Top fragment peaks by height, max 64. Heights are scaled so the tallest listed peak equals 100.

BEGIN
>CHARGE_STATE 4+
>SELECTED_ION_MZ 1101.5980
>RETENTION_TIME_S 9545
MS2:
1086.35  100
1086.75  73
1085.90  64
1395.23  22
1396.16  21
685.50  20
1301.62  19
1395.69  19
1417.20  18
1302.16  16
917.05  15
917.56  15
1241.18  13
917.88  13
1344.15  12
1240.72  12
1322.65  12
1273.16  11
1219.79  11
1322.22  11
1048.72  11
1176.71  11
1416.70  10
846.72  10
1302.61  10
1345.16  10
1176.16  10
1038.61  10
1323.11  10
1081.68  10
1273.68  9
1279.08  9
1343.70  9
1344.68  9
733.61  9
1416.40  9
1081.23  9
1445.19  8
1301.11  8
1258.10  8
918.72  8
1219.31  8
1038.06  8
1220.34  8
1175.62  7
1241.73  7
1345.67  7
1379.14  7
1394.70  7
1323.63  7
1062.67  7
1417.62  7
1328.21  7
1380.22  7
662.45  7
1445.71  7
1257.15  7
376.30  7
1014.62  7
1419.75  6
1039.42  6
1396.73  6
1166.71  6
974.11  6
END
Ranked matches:
1. [TMT6plex]-QVLDNLTMEK[TMT6plex]SDLEM[Oxidation]QYETLQEELMALK[TMT6plex]K[TMT6plex] (prob. 0.85)
Intensity explained: 15%
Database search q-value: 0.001
Species: Homo sapiens
Stretches of unproven order: Q1-L3, N5-E9, K10-D12, L13-E14, M15-Q16, E18-L24, M25-A26
Fragment matches: y1 +K[TMT6plex] (376.30), y2 +K[TMT6plex] (733.61), y3 +L (846.72), y5 +MA (1048.72), y25^3 (1240.72), y26^3 +D (1279.08), b4 (685.50), b9 (1273.68), b12^2 +K[TMT6plex]SD (917.05), b14^2 +LE (1038.06), b16^2 +M[Oxidation]Q (1175.62), b17^2 +Y (1257.15), b16-H2O^2 (1166.71)

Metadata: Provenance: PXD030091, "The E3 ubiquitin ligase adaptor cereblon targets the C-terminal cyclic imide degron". Organisms in this study: Homo sapiens and Bos taurus. Conditions of this sample: material: eye lens; extract: tryptic peptides, high-pH reversed-phase fraction; fraction: 4. Digestion: trypsin. Spectra were recorded on Orbitrap Fusion Lumos using CID fragmentation. Expect fragment mass errors of up to 0.5 m/z.